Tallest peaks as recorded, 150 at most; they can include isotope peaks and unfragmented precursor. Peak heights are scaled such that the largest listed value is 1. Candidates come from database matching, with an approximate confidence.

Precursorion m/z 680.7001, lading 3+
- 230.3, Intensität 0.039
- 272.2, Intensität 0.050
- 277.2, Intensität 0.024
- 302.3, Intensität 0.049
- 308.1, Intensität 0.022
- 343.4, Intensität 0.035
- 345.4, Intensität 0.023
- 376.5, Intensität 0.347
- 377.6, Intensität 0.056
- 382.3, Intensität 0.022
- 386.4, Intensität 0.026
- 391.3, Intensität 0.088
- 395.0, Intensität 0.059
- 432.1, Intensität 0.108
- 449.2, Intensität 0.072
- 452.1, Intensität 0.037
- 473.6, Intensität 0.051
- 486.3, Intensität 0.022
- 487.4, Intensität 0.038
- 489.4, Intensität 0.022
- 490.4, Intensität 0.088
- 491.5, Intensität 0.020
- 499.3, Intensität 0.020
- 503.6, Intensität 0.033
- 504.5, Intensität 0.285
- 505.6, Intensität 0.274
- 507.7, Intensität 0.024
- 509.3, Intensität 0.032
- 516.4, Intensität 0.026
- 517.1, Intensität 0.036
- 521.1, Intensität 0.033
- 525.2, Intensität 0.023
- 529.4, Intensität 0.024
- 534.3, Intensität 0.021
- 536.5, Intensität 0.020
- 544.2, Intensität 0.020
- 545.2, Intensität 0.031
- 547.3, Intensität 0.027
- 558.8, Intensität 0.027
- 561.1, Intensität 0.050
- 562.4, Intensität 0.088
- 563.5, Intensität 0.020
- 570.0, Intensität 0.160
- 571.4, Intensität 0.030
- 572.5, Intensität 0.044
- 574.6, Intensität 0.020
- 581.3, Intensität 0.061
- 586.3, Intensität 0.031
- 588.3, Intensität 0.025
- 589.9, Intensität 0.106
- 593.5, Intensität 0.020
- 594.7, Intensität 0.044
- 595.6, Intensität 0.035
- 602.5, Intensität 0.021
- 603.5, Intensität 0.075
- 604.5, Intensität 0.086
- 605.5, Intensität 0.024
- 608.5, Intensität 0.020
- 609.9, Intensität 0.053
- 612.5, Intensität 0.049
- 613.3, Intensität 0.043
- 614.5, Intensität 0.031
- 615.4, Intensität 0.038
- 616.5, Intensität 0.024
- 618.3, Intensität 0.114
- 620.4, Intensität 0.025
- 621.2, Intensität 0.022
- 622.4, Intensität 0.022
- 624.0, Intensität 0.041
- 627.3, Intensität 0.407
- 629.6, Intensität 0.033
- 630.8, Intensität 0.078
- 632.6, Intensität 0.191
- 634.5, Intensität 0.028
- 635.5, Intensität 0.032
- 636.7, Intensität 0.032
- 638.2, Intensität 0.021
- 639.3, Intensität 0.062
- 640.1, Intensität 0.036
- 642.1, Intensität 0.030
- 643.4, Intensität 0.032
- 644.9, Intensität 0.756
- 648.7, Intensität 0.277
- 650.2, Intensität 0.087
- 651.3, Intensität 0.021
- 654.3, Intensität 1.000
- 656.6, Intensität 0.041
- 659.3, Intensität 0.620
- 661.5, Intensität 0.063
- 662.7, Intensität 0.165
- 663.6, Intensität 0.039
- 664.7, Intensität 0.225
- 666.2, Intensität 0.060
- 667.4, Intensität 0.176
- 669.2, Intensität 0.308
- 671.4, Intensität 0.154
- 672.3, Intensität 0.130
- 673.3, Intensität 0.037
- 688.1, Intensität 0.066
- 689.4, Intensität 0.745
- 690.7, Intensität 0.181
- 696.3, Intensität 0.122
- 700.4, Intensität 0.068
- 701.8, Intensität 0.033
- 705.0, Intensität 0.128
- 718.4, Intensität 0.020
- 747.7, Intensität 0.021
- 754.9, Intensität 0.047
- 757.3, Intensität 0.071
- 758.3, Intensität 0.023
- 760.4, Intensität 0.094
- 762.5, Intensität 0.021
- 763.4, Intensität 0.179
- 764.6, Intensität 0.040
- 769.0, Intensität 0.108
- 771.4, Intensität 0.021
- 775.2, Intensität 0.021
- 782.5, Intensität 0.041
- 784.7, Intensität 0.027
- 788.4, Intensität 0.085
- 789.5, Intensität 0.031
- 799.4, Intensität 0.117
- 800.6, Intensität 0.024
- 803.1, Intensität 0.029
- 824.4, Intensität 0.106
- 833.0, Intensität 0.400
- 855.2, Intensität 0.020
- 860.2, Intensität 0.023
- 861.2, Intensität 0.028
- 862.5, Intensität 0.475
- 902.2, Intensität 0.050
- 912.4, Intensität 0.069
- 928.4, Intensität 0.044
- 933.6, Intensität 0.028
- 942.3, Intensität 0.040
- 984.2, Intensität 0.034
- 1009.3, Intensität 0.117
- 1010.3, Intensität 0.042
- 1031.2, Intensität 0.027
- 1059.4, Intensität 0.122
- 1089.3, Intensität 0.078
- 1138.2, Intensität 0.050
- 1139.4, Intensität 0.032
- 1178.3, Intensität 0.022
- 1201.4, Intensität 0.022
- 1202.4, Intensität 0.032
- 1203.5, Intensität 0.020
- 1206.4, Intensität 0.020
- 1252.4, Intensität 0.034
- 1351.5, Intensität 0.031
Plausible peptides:
* [+229.1629]-ISSM[+15.9949]VVM[+15.9949]ENVGQQK[+229.1629] (99%)
Modified residues: a TMT 6/10/11-plex tag on the N-terminus, oxidation on M4, oxidation on M7 and a TMT 6/10/11-plex tag on K14
Molecular formula: C80[13C]8H152N20[15N]2O28S2
Precursor mass error: -0.6 ppm
Share of listed intensity explained: 33%
Cleavages seen: 10 of 13
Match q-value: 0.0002
Protein's organism: Homo sapiens
Observed mass: 2039.078 Da
Residues whose order the peaks leave open: S2-M4, M7-E8
Peak annotations: 376.5 -> y1 | 504.5 -> y2 | 632.6 -> y3 | 689.4 -> y4 | 589.9 -> y8^2 | 343.4 -> b1 | 664.7 -> b4 | 763.4 -> b5 | 862.5 -> b6 | 432.1 -> b6^2 | 570.0 -> b8^2 | 627.3 -> b9^2 | 705.0 -> b11^2 | 769.0 -> b12^2 | 833.0 -> b13^2 | 671.4 -> y4-H2O | 667.4 -> b10-H2O^2 | 377.6 -> y1+i | 764.6 -> b5+i

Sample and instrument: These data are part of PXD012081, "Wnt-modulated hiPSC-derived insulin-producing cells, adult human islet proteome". Species sampled: Homo sapiens. The proteins were cleaved with trypsin. Instrument: Orbitrap Fusion, CID. The fragment scans are low resolution (about ±0.5 m/z).